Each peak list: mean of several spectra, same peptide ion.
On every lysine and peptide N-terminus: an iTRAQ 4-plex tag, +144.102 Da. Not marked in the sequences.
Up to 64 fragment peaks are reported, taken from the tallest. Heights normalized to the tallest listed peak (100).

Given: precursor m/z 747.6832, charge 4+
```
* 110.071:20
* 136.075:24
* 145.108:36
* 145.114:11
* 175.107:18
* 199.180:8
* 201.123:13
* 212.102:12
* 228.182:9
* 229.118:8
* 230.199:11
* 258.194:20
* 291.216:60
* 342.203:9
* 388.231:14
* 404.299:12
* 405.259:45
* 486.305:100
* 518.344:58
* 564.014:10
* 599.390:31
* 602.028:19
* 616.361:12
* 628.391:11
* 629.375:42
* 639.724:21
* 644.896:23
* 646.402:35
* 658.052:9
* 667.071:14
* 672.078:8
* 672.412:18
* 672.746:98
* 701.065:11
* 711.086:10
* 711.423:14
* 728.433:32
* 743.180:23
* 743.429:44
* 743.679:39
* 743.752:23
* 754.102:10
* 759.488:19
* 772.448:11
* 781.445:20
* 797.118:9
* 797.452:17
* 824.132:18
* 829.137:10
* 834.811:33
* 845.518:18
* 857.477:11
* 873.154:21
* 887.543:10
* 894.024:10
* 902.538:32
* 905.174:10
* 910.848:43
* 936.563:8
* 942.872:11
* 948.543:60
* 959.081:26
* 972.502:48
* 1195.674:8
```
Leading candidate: ILDLEEDVLNKEKEQLQLNK (confident, 99%)
Modified residues: only the fixed ones; Molecular formula: C121[13C]12H227N31[15N]4O41; Theoretical neutral mass: 2986.7038 Da; Matched intensity: 81%; Cleavages seen: 18 of 19
Fragment assignments: {"whole tag": 145.108, "internal LD-28": 201.123, "internal LD": 229.118, "a1": 230.199, "b1": 258.194, "y1": 291.216, "internal LDL": 342.203, "y2-17": 388.231, "y2": 405.259, "b3": 486.305, "y3": 518.344, "y10^3": 564.014, "b4": 599.390, "y11^3": 602.028, "y4-18": 628.391, "y4-17": 629.375, "y12^3": 639.724, "y8^2": 644.896, "y4": 646.402, "b13^3": 658.052, "y13^3": 672.746, "b14^3": 701.065, "y14^3": 711.086, "y14^3 13C": 711.423, "b5": 728.433, "parent-18^4": 743.180, "parent-17^4": 743.429, "parent-17^4 13C": 743.679, "b15^3": 743.752, "y15^3": 754.102, "y5": 759.488, "b16^3": 781.445, "y16^3": 797.118, "y16^3 13C": 797.452, "b17^3": 824.132, "y17^3": 834.811, "y10^2": 845.518, "b6": 857.477, "y18^3": 873.154, "y6": 887.543, "y11-17^2": 894.024, "y11^2": 902.538, "y19^3": 910.848, "y12^2": 959.081, "b7": 972.502}

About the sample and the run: The sample derives from Plasmodium falciparum. Fragment ions were generated by HCD.